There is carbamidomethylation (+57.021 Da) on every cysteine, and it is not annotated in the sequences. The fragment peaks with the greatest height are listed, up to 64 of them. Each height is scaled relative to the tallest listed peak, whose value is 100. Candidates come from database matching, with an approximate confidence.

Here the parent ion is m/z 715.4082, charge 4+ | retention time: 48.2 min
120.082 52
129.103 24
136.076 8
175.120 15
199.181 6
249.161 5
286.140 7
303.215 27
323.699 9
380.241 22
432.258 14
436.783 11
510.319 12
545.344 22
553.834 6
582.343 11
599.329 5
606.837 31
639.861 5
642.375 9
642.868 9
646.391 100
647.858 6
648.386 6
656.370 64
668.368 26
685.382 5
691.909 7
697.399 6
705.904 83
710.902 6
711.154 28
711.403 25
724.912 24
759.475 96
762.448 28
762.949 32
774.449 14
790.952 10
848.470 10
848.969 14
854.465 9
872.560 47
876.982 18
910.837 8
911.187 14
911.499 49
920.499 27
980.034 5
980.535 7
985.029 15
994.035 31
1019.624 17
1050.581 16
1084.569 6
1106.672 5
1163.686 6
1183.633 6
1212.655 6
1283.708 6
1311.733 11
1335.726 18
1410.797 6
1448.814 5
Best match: KGILERLESGEVVIGDGSFLITLEKR 0.99
Modified residues: none
Molecular formula: C127H216N34O40
Monoisotopic mass: 2857.5913 Da
Bonds covered: 16 of 25
From protein: S-methylmethionine--homocysteine S-methyltransferase BHMT2 (BHMT2, Q9H2M3)
Species: Homo sapiens
Observed mass: 2857.604 Da
Fragment annotation:
120.082 52 immonium F
129.103 24 none
136.076 8 none
175.120 15 y1
199.181 6 none
249.161 5 none
286.140 7 int GEV
303.215 27 y2
323.699 9 y5++
380.241 22 y6++
432.258 14 y3
436.783 11 y7++
510.319 12 y8++
545.344 22 y4
553.834 6 y9++
582.343 11 y10++
599.329 5 none
606.837 31 b11++
639.861 5 y11++
642.375 9 none
642.868 9 none
646.391 100 y5
647.858 6 b12-NH3++
648.386 6 none
656.370 64 b12++
668.368 26 y12++
685.382 5 none
691.909 7 none
697.399 6 b13-NH3++
705.904 83 b13++
710.902 6 precursor-H2O++++
711.154 28 precursor-NH3++++
711.403 25 precursor-NH3++++ 13C
724.912 24 y13++
759.475 96 y6
762.448 28 b14++
762.949 32 b14++ 13C
774.449 14 y14++
790.952 10 b15++
848.470 10 b16++
848.969 14 b16++ 13C
854.465 9 none
872.560 47 y7
876.982 18 b17++
910.837 8 y25+++
911.187 14 none
911.499 49 b18-H2O++
920.499 27 b18++
980.034 5 none
980.535 7 none
985.029 15 b19-H2O++
994.035 31 b19++
1019.624 17 y8
1050.581 16 b20++
1084.569 6 none
1106.672 5 y9
1163.686 6 y10
1183.633 6 none
1212.655 6 b11
1283.708 6 none
1311.733 11 b12
1335.726 18 y12
1410.797 6 b13
1448.814 5 y13

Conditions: The sample material stems from Homo sapiens. enzyme=trypsin. Precursors were fragmented using HCD.